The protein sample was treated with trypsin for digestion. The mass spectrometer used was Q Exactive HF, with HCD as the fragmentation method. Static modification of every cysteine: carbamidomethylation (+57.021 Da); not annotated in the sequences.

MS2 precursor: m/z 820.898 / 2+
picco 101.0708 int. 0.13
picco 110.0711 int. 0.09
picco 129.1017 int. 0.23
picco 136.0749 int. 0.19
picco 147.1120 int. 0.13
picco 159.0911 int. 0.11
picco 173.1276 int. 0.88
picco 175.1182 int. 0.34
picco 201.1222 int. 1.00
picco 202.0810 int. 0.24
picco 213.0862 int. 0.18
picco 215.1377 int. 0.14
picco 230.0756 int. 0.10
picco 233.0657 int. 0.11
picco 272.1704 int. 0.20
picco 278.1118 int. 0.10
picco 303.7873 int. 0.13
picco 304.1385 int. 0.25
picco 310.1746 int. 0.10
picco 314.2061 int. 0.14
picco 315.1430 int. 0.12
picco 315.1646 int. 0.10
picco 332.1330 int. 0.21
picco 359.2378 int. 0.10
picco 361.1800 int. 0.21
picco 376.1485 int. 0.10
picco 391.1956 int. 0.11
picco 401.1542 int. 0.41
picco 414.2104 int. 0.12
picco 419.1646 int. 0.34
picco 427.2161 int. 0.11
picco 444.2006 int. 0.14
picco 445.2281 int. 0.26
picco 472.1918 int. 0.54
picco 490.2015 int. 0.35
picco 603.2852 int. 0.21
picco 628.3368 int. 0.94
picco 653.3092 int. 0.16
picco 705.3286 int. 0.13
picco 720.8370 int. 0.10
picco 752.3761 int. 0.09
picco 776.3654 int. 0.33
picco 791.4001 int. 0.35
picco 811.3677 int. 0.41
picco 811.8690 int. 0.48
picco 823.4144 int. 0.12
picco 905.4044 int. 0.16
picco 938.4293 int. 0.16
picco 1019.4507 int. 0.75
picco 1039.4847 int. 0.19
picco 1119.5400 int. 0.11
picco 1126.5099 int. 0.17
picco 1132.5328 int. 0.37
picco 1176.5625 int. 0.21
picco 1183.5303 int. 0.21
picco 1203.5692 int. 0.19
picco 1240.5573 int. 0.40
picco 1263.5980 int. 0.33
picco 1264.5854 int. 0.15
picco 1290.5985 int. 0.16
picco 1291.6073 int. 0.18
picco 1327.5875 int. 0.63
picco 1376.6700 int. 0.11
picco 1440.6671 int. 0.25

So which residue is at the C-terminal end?
Arginine, R.

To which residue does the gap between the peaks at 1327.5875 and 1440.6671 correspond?
Here the gap is 113.0796, a match for leucine or isoleucine (L/I) with its residue mass of 113.0841.

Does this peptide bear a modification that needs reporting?
Yes, this peptide carries oxidation on M9.

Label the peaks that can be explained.
201.1222 = b2, 628.3368 = y6, 173.1276 = a2, 1327.5875 = y13, 1240.5573 = y12, 791.4001 = y7, 175.1182 = y1, 1440.6671 = y14, 202.0810 = int(SGG), 1183.5303 = y11, 1176.5625 = y12-CH4SO, 361.1800 = y3, 1039.4847 = y9, 136.0749 = imm Y, 1126.5099 = y10, 938.4293 = y8, 314.2061 = b3, 1376.6700 = y14-CH4SO, 1119.5400 = y11-CH4SO, 315.1646 = int(LSGG), 720.8370 = y14^2

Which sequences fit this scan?
  TVLSGGSTM[Oxidation]YPGIADR - very high